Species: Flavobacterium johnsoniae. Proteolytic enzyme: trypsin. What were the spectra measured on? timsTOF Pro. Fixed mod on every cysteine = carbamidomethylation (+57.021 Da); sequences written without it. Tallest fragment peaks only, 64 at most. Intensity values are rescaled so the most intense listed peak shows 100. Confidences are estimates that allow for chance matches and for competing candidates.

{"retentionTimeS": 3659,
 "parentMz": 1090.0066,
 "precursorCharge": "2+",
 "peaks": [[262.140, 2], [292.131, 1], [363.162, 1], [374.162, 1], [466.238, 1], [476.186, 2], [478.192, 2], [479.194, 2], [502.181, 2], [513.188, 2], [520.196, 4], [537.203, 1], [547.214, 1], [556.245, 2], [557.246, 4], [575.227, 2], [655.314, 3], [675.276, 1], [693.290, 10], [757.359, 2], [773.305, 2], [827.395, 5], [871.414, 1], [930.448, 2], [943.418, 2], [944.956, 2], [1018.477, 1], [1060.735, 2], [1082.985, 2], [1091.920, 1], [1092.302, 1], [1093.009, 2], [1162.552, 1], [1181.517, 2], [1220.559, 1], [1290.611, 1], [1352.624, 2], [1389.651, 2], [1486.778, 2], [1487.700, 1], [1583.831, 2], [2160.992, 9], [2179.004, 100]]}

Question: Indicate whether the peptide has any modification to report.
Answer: No, none to report.

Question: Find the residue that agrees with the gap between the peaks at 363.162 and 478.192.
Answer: Measured gap 115.030 versus residue mass 115.027: a match to aspartate (D).

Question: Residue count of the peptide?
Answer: Length: 20 residues.

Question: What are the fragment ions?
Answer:
262.140 → y2 +DK
556.245 → y4 +YM
655.314 → y5 +V
827.395 → y7 +AT
1162.552 → y10 +YTA
1290.611 → y12 +AG
1389.651 → y13 +V
292.131 → b2 +YQ
363.162 → b3 +A
478.192 → b4 +D
693.290 → b6 +NT
1352.624 → b13
675.276 → b6-H2O
773.305 → b7-NH3
943.418 → b9-NH3
2179.004 → precursor

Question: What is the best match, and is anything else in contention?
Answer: YQADNTPVAGYTAATVYMDK
Confidence in the match: confident

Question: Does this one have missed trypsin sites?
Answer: None present.

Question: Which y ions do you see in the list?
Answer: y2, y4, y5, y7, y10, y12 and y13.

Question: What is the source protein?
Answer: TonB-dependent Receptor Plug Domain (SAMN05444388_10978, A0A1M5S0F2), residues 774 to 793.